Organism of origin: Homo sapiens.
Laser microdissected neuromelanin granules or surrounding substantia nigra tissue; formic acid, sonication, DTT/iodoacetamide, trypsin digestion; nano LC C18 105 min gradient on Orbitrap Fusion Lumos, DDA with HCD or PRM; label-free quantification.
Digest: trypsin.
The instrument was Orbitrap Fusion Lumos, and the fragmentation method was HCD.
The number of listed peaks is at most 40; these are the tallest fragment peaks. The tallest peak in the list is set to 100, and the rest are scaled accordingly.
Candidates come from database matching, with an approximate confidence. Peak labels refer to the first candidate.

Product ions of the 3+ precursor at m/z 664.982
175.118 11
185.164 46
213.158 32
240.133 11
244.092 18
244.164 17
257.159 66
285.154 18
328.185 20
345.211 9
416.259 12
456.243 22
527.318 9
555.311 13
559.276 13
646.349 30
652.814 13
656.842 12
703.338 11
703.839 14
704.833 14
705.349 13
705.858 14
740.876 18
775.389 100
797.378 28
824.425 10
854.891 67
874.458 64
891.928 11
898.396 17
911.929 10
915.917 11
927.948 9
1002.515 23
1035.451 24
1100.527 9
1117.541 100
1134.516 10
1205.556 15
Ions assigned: 898.396 is y_7, 1035.451 is y_8, 1134.516 is y_9, 1205.556 is y_10, 652.814 is y_11 2+, 703.338 is y_12 2+, 797.378 is y_14 2+, 854.891 is y_15 2+, 285.154 is b_2, 257.159 is a_2, 703.839 is y_12 2+ 13C
Rank 1: (+57.02)-NLDSTTVAVHGEEIYC(+57.02)K
Chance of being right: 0.60
Precursor neutral mass: 1991.924 Da